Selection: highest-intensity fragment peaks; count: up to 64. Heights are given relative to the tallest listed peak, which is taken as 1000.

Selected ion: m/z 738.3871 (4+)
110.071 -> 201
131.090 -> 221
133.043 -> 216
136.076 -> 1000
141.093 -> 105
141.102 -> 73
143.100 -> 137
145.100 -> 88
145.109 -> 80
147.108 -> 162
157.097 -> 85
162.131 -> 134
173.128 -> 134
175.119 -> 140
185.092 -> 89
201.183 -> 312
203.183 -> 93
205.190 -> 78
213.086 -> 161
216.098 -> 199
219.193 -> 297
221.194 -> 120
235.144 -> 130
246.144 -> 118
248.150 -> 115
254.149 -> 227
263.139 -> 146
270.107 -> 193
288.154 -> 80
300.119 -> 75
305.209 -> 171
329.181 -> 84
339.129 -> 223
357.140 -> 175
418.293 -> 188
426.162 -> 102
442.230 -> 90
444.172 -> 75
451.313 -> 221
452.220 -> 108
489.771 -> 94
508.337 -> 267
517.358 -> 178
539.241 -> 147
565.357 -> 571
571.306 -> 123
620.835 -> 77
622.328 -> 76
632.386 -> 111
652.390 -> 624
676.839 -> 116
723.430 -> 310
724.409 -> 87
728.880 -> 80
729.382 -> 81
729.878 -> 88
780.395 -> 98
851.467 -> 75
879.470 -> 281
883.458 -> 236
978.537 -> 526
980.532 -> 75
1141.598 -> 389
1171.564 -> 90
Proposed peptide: TNLVGHTGVVYVATVSPDGSLC[Carbamidomethyl]ASGGK[iTRAQ8plex]
Probability correct: 0.99
Lower-ranked matches: nothing close
Mods: carbamidomethylation on C22 and an iTRAQ 8-plex tag on K27
Monoisotopic mass: 2949.5173 Da
Precursor mass error: +0.7 ppm
Intensity explained: 63%
Cleavages seen: 15 of 26
Measured neutral mass: 2949.519 Da
Marked peaks:
110.07  immonium H
133.04  immonium C(cam)
136.08  immonium Y
157.10  internal VG
185.09  internal SP
213.09  internal PD
216.10  b2
235.14  internal VY-CO
263.14  internal VY
270.11  internal PDG
288.15  internal TVS
300.12  internal SPD
305.21  intact tag
329.18  b3
357.14  internal SPDG
442.23  y6^2+
451.31  y1
489.77  b10^2+
508.34  y2
565.36  y3
571.31  b11^2+
620.84  b12^2+
622.33  b6
652.39  y4
676.84  y11^2+
723.43  y5
780.40  b8
851.47  a9
879.47  b9
883.46  y6
978.54  b10
1141.60  b11

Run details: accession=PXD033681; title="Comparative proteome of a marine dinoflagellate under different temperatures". The sample was sourced from Prorocentrum donghaiense. Experimental condition: material: cells; medium: K medium in filtered seawater (30 psu); itraq mix: 19, 22, 25 and 28 °C, two biological replicates each. Digested with trypsin. Instrument and fragmentation method: Q Exactive, HCD.